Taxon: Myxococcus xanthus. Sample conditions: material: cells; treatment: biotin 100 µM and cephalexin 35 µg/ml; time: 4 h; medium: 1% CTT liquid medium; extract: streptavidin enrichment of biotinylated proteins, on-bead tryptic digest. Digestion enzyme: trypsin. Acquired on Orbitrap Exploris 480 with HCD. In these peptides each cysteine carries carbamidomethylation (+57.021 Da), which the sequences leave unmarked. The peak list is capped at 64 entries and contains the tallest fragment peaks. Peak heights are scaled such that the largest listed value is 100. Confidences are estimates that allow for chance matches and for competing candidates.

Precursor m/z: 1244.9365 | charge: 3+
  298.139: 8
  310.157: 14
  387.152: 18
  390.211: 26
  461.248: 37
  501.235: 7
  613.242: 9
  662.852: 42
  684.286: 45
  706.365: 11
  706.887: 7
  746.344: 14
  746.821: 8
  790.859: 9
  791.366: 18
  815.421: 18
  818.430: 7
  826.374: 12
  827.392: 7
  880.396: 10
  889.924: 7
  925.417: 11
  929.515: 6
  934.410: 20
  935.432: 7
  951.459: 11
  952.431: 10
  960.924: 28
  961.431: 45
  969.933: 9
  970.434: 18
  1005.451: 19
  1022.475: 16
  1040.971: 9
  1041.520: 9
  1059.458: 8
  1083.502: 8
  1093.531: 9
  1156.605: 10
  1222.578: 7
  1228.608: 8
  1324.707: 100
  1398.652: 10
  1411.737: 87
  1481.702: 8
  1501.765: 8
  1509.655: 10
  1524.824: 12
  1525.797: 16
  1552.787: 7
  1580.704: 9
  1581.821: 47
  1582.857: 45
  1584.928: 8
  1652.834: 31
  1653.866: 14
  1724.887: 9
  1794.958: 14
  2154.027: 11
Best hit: AEGEPEAPVAAAEDTAAADTAAAAGLSPADLLK[Biotin]ASQR, probability 90%
Modifications: biotinylation on K33
Elemental formula: C157H254N44O59S
Monoisotopic mass: 3731.7948 Da
Share of listed intensity explained: 55%
Cleavages seen: 20 of 36
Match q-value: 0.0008
Source protein: Transcriptional regulator (MXAN_5814, Q1D072)
Residues: 131-167
Taxon: Myxococcus xanthus
Order not fixed by the main ion series: A1-E4, P5-E6, P8-V9, D14-A16, D19-A21, P28-A29, D30-L32, S35-R37
Matched peaks:
  390.211 y3
  461.248 y4
  815.421 y5
  1156.605 y8
  1324.707 y10
  662.852 y10^2
  1411.737 y11
  706.365 y11^2
  1524.824 y12
  1581.821 y13
  1794.958 y16
  1041.520 y19^2
  387.152 b4
  613.242 b6
  684.286 b7
  880.396 b9
  951.459 b10
  1022.475 b11
  1093.531 b12
  1222.578 b13
  1509.655 b16
  1580.704 b17
  818.430 y14-17^2
  298.139 int(PEA)